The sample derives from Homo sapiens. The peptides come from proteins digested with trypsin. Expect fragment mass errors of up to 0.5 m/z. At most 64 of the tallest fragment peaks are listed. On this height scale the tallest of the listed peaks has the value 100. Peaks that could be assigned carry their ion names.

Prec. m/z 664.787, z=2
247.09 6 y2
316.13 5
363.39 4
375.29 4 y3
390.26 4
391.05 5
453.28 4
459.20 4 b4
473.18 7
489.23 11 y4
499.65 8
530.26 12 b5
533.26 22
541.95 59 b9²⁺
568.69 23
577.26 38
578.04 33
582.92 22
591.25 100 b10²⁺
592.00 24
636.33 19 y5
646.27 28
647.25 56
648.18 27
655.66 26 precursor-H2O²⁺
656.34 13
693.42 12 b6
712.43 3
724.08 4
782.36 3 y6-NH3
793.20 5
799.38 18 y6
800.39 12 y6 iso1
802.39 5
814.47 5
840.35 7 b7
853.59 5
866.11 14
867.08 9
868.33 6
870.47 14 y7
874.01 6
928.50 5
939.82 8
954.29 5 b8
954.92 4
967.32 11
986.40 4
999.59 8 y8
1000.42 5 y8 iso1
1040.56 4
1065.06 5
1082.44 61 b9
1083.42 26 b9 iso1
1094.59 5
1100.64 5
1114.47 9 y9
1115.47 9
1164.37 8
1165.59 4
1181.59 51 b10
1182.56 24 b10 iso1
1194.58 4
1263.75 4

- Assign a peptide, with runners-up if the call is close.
  DVDEAYM(ox)NKVE (confidence 99%)

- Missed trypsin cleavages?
  1; cleavage was missed after K9.

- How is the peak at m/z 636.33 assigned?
  The signal at m/z 636.33 corresponds to y5, namely the last 5 residues (MNKVE), charge 1+.

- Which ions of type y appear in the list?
  y2, y3, y4, y5, y6, y7, y8 and y9.

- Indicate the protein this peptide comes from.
  Keratin, type II cytoskeletal 8 (KRT8, P05787), residues 199 to 209.